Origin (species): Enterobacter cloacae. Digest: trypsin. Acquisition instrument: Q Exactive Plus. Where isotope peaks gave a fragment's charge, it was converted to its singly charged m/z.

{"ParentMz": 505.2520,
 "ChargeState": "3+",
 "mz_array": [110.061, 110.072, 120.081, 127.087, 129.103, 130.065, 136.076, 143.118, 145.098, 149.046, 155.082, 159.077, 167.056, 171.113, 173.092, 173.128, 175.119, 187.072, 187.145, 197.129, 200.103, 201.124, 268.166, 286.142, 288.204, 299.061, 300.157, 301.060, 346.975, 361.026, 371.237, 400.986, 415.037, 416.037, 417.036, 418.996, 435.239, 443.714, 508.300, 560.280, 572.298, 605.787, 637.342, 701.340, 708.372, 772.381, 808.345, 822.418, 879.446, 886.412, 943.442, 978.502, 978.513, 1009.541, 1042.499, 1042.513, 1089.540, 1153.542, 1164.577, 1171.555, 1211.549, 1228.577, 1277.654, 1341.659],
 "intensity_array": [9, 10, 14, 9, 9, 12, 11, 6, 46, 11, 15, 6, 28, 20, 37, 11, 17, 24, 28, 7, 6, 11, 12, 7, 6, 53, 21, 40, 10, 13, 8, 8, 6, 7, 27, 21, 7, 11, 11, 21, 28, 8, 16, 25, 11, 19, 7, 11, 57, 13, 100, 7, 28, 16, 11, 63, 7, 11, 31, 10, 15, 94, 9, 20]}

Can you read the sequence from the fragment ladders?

For the precursor at m/z 505.2520 in charge state 3+, the neutral mass is 1512.734 Da.

The y ions, taken from the C-terminus, build up from water plus a proton (19.018):
y1 175.119: +156.101 = R
y2 288.204: +113.085 = L/I
y3 435.239: +147.035 = M(+15.99)
y4 572.298: +137.059 = H
y5 701.340: +129.042 = E
y6 772.381: +71.041 = A
y8 943.442: +171.061 = a gap that could be G + N
y9 1042.513: +99.071 = V
y10 1171.555: +129.042 = E
y11 1228.577: +57.022 = G
y12 1341.659: +113.082 = L/I
What is left from the last y ion to MH+: 172.08 = a gap that could be A + T

Together the steps give {172.08}LGEV{171.061}AEHM(+15.99)LR, with each open stretch written as its mass. Each L may be isoleucine.

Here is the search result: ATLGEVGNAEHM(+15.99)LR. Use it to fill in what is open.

172.08: AT, 172.085 by calculation
171.061: GN, 171.064 by calculation
Its calculated mass is 1512.735 Da, and the precursor gives 1512.734.

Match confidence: very high
Annotated peaks:
110.072  Imm-H
143.118  internal LG-CO
145.098  a2
155.082  b2-H2O
159.077  internal GE-CO
171.113  internal LG
173.092  b2
175.119  y1
187.072  internal GE
268.166  b3-H2O
286.142  internal GEV
288.204  y2
300.157  internal LGE
435.239  y3
443.714  y7++
508.300  y4-CH4SO
572.298  y4
605.787  y11-H2O++
637.342  y5-CH4SO
701.340  y5
772.381  y6
822.418  y7-CH4SO
879.446  y8-CH4SO
943.442  y8
978.513  y9-CH4SO
1042.513  y9
1153.542  y10-H2O
1164.577  y11-CH4SO
1171.555  y10
1211.549  y11-NH3
1228.577  y11
1277.654  y12-CH4SO
1341.659  y12